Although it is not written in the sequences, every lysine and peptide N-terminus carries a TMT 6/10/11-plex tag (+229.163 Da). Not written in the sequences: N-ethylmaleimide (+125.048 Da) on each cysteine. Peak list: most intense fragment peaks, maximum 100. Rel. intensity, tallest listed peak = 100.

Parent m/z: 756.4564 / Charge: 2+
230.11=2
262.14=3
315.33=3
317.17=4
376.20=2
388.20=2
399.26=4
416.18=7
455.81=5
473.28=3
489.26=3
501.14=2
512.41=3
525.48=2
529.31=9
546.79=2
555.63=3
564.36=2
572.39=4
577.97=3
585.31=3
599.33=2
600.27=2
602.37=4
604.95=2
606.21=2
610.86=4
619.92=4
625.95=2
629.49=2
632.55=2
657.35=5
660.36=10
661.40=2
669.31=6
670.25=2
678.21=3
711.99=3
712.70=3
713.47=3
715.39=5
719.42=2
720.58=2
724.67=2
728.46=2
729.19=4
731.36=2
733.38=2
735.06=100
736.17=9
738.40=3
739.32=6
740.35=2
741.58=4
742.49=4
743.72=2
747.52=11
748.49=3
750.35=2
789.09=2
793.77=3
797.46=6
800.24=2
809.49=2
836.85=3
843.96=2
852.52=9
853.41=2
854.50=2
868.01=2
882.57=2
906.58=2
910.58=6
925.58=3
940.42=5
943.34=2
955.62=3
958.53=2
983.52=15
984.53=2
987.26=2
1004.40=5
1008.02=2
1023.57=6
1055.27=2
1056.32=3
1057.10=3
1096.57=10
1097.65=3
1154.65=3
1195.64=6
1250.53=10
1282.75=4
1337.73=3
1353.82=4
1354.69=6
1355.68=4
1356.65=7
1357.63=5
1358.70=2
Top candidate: SVIMHLLSQVR (prob. 99%)
Chemical formula: C64[13C]4H119N18[15N]O17S; Bonds covered: 8 of 10; Source protein: Oxysterol-binding protein-related protein 9 (Osbpl9, A2A8Z1); Observed mass: 1510.898 Da
Assignments:
mz,ion
317.17,b1
388.20,a2
416.18,b2
489.26,y4
529.31,b3
585.31,y5-NH3
602.37,y5
660.36,b4
661.40,b4 13C
715.39,y6
747.52,precursor-H2O^2
797.46,b5
852.52,y7
853.41,y7 13C
910.58,b6
983.52,y8
984.53,y8 13C
1023.57,b7
1096.57,y9
1097.65,y9 13C
1195.64,y10
1337.73,b10

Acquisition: Origin (species): Mus musculus. Digest: trypsin. Precursors were fragmented using CID; instrument: LTQ Orbitrap Velos. Fragment m/z values are accurate only to about 0.5.